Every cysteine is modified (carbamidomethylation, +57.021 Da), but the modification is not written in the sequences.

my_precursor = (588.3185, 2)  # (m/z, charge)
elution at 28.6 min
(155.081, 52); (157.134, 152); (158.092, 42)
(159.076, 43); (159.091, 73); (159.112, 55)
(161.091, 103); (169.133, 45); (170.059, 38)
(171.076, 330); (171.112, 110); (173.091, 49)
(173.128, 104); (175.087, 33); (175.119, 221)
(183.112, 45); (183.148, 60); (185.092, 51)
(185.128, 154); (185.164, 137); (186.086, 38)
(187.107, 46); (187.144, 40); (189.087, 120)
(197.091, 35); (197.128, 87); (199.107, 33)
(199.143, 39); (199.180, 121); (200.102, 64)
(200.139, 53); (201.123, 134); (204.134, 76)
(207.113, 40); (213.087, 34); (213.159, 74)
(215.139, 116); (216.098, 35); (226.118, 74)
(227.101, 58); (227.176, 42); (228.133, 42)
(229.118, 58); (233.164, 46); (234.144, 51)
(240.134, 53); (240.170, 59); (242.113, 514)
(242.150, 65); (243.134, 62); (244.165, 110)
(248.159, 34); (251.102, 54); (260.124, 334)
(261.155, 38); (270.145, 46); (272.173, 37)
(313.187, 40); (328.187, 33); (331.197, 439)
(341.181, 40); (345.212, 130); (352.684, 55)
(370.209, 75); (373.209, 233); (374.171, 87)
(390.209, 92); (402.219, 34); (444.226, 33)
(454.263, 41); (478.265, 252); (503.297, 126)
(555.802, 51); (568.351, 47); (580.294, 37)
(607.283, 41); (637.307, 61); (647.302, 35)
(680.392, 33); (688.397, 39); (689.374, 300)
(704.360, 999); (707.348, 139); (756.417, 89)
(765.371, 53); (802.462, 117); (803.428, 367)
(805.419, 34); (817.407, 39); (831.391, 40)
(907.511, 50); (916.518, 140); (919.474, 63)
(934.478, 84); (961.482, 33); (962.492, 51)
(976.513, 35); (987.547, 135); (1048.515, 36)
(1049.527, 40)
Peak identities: [(234.14, "y2 +SK"), (331.20, "y3 +P"), (478.27, "y4 +F"), (704.36, "y6 +PE"), (352.68, "y6^2"), (803.43, "y7 +V"), (402.22, "y7^2"), (916.52, "y8 +I"), (987.55, "y9 +A"), (189.09, "b2 +ST"), (260.12, "b3 +A"), (373.21, "b4 +I"), (313.19, "y3-H2O"), (171.08, "b2-H2O"), (242.11, "b3-H2O"), (454.26, "b5-H2O"), (161.09, "a2"), (345.21, "a4"), (155.08, "int(TA-H2O)"), (157.13, "int(AI-CO)"), (169.13, "int(VP-CO)"), (173.09, "int(TA)"), (185.09, "int(PS)"), (185.13, "int(AI)"), (185.16, "int(IV-CO)"), (197.13, "int(VP)"), (199.11, "int(PE-CO)"), (213.16, "int(IV)"), (227.10, "int(PE)"), (374.17, "int(PEF)")]
Proposed sequence: STAIVPEFPSK, probability 99%
Elemental formula: C54H86N12O17
Calculated mass: 1174.6234 Da
Precursor error: -0.8 ppm
Bond coverage: 7 of 10
Order not shown by the fragments: S1-T2, P6-E7, S10-K11

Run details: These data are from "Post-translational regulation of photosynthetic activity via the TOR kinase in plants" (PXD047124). Organism of origin: Nicotiana benthamiana. Sample conditions: material: leaf; treatment: biotin labelling; time: 30 min; extract: streptavidin enrichment of biotinylated proteins. Enzymatic digestion was performed using trypsin. Fragmentation by HCD; spectra measured on Q Exactive.